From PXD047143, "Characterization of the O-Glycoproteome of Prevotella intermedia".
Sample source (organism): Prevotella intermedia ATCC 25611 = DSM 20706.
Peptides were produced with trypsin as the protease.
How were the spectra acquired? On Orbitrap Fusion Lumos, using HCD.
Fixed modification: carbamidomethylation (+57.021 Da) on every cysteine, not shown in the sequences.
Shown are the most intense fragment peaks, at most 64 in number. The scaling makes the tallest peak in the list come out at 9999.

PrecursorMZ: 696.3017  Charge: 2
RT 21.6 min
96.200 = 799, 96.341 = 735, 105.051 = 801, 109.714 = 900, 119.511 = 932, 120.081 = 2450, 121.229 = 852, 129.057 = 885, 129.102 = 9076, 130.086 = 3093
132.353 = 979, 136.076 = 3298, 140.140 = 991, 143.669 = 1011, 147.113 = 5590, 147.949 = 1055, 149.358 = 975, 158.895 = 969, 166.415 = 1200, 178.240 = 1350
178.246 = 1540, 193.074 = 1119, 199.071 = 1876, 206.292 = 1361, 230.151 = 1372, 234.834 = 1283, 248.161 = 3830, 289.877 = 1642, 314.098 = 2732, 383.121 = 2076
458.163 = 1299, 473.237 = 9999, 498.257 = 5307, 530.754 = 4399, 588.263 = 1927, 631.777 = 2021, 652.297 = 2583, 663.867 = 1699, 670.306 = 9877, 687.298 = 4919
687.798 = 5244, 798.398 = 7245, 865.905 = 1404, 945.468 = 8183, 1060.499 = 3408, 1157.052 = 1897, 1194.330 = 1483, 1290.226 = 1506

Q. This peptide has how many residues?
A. Peptide length = 12 residues.

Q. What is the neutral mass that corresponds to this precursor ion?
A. 1390.589 Da, which is the difference m/z − 1.00728 multiplied by 2.

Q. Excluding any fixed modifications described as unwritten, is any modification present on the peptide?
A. The answer is yes: deamidation on N4.

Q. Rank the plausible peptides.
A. ESDN(deam)FKGDSYTK (near certain, 99%)

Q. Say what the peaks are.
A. immonium F (120.081), y(1)-H2O (129.102), y(1)-NH3 (130.086), immonium Y (136.076), y(1) (147.113), b(2)-H2O (199.071), y(2)-H2O (230.151), y(2) (248.161), b(3)-H2O (314.098), y(8)(2+) (473.237), y(4) (498.257), y(9)(2+) (530.754), y(10)(2+) (588.263), y(11)(2+) (631.777), y(6)-H2O (652.297), y(6) (670.306), parent-H2O(2+) (687.298), parent-H2O(2+) 13C (687.798), y(7) (798.398), y(8) (945.468), y(9) (1060.499)

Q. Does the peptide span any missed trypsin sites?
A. Missed cleavages: 1; C-terminal to K6.

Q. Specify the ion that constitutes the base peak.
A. What appears at m/z 473.237 is y(8)(2+), namely the last 8 residues (FKGDSYTK), charge 2+.

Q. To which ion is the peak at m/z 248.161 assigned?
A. m/z 248.161 corresponds to y(2), i.e. the last 2 residues (TK), charge 1+.

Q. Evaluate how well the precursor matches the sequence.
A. theoretical_mz=696.3017; error=0.0 ppm.